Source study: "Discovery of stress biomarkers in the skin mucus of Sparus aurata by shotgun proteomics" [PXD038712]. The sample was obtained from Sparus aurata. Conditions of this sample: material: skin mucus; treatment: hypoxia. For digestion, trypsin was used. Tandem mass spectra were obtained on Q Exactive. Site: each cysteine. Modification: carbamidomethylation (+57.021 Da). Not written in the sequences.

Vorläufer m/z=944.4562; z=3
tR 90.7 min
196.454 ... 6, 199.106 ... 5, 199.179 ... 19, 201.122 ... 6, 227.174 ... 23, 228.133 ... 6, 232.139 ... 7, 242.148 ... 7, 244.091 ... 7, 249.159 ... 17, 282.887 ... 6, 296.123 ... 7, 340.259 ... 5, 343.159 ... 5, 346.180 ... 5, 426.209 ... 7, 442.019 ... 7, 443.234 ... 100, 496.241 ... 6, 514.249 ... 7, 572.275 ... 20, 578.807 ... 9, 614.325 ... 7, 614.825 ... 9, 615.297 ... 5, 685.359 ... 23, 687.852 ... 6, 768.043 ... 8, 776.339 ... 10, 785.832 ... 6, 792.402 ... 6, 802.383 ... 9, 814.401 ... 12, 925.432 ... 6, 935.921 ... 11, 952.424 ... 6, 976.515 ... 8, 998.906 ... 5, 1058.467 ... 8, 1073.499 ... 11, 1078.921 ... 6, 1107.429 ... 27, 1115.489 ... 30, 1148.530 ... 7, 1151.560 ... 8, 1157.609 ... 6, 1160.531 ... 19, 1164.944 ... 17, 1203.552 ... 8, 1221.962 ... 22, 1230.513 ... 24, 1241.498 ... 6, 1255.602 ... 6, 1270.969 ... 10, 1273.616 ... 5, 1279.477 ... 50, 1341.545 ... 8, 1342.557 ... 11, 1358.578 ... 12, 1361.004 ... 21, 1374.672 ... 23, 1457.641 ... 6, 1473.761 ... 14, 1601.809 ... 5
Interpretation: ILLQEAHNGPTAEVQDGDEELEPGGGR
Certainty: near certain
Calculated monoisotopic mass: 2830.3369 Da
Share of listed intensity explained: 53%
Cleavages seen: 14 of 26
Observed mass: 2830.347 Da
Fragment annotation: 199.106 -> internal-PT | 199.179 -> a2 | 227.174 -> b2 | 228.133 -> internal-VQ | 232.139 -> y2 | 242.148 -> internal-LQ | 244.091 -> internal-QD | 340.259 -> b3 | 343.159 -> internal-VQD | 346.180 -> y4 | 426.209 -> y5-NH3 | 443.234 -> y5 | 572.275 -> y6 | 578.807 -> b11-H2O²⁺ | 614.325 -> b12-H2O²⁺ | 614.825 -> b12-H2O²⁺ 13C | 685.359 -> y7 | 687.852 -> b13²⁺ | 792.402 -> b15-H2O²⁺ | 814.401 -> y8 | 925.432 -> y9-H2O | 976.515 -> b9 | 1058.467 -> y10 | 1115.489 -> y11 | 1230.513 -> y12 | 1341.545 -> y13-NH3 | 1342.557 -> y13-NH3 13C | 1358.578 -> y13 | 1457.641 -> y14 | 1473.761 -> b14 | 1601.809 -> b15